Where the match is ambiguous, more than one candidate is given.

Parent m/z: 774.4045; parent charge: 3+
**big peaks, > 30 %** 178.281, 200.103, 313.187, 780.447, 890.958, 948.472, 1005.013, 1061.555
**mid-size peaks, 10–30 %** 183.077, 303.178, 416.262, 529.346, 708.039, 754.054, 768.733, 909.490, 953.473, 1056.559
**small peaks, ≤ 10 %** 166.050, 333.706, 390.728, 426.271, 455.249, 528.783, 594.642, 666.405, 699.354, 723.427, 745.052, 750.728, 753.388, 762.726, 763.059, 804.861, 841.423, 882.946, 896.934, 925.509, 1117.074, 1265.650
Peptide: AQLIDVREPNEFEGGHILGAR 0.99
Mods: none
Precursor error: -0.3 ppm
Explained intensity: 83%
Bonds covered: 15 of 20
Organism: Bacillus subtilis
Residues the ladder does not order: R7-E8, P9-E11, G19-R21
Identified fragments: 183.077 -> b2-NH3, 200.103 -> b2, 303.178 -> y3, 313.187 -> b3, 333.706 -> y6^2+, 390.728 -> y8^2+, 416.262 -> y4, 426.271 -> b4, 455.249 -> y9^2+, 528.783 -> y10^2+, 529.346 -> y5, 666.405 -> y6, 708.039 -> y19^3+, 723.427 -> y7, 750.728 -> y20^3+, 768.733 -> p-NH3^3+, 780.447 -> y8, 841.423 -> y15^2+, 890.958 -> y16^2+, 896.934 -> b16^2+, 909.490 -> y9, 925.509 -> b8, 948.472 -> y17^2+, 953.473 -> b17^2+, 1005.013 -> y18^2+, 1056.559 -> y10, 1061.555 -> y19^2+, 1117.074 -> y20-NH3^2+, 1265.650 -> b11

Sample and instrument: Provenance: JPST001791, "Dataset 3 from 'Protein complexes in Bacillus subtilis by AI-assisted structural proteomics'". Source species: Bacillus subtilis subsp. subtilis str. 168. Proteolysis: trypsin. Analysis was carried out on Orbitrap Fusion Lumos.